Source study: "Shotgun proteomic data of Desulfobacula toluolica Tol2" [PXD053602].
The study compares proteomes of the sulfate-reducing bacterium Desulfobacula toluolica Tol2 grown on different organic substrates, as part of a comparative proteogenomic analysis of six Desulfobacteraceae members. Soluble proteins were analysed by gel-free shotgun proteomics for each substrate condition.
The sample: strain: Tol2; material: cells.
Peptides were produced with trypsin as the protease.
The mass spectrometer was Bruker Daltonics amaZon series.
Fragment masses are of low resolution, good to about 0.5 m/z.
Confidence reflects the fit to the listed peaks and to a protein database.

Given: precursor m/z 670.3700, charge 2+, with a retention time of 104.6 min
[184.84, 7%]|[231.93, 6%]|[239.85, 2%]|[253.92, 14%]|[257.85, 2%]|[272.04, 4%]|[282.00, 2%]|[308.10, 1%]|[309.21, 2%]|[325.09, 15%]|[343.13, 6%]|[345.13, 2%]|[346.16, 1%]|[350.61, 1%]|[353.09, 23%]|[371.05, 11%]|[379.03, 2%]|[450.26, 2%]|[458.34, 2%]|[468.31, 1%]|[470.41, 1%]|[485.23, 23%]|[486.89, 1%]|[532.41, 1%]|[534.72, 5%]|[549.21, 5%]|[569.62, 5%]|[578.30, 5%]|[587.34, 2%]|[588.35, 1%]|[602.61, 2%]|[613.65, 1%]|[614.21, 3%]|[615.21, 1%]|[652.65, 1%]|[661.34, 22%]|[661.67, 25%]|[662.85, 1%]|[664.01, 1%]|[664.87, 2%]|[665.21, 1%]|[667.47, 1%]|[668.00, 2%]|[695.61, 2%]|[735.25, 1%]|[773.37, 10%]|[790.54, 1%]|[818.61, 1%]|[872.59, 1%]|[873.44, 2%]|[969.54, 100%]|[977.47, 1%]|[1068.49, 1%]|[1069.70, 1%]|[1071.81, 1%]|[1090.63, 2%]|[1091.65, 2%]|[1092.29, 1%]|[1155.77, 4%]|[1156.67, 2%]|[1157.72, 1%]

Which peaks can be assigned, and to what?
184.84 -> b2+ | 231.93 -> y2+ | 253.92 -> b3-H2O+ | 272.04 -> b3+ | 343.13 -> a4+ | 345.13 -> y3+ | 353.09 -> b4-H2O+ | 371.05 -> b4+ | 485.23 -> y9++ | 534.72 -> y10++ | 549.21 -> b6-H2O+ | 578.30 -> y11++ | 661.34 -> precursor-H2O++ | 773.37 -> y7+ | 969.54 -> y9+ | 1090.63 -> b11-H2O+ | 1155.77 -> y11+ | 1156.67 -> y11+ isotope

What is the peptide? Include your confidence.
IASVPVGEELLGR
Conf.: 0.99
Could also be: -

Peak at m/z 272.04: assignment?
That peak, m/z 272.04, is b3+: the first 3 residues (IAS), charge 1+.

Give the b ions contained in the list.
b2, b3 and b4.